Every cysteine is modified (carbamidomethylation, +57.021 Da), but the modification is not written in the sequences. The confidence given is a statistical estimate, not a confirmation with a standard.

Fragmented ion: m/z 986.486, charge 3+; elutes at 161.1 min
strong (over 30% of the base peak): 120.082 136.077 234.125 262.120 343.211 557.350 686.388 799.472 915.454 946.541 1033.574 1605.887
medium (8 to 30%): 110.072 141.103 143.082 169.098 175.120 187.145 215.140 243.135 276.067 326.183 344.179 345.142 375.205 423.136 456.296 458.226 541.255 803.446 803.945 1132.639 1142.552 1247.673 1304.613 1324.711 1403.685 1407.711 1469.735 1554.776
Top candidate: NFIGAFHQPEYVFCDVSFLETLPAR - near certain, 99%
Modified residues: only the fixed ones
Monoisotopic mass: 2956.4218 Da
Backbone bonds with an ion: 16 of 24
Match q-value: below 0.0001
Source protein: Pentafunctional AROM polypeptide (ARO1, Q5AME2)
Protein positions: 159-183
Species: Candida albicans
Residues the ladder does not order: N1-F2, G4-Q8, P9-Y11, P23-A24
Ion assignments:
* 175.120 = y1
* 343.211 = y3
* 456.296 = y4
* 557.350 = y5
* 686.388 = y6
* 799.472 = y7
* 946.541 = y8
* 1033.574 = y9
* 1132.639 = y10
* 1247.673 = y11
* 1407.711 = y12
* 1554.776 = y13
* 262.120 = b2
* 375.205 = b3
* 915.454 = b8
* 458.226 = b8^2+
* 1304.613 = b11
* 1403.685 = b12
* 326.183 = y3-NH3
* 234.125 = a2
* 141.103 = internal PA-CO
* 169.098 = internal PA
* 187.145 = internal TL-CO
* 215.140 = internal TL
* 243.135 = internal LE
* 276.067 = internal CD
* 423.136 = internal FCD
* 110.072 = imm(H)
* 120.082 = imm(F)
* 136.077 = imm(Y)

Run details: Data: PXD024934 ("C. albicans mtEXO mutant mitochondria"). The sample was sourced from Candida albicans. Sample conditions: material: isolated mitochondria; extract: FASP trypsin digest. The enzyme used for digestion was trypsin. Precursors were fragmented using HCD; instrument: LTQ Orbitrap Elite.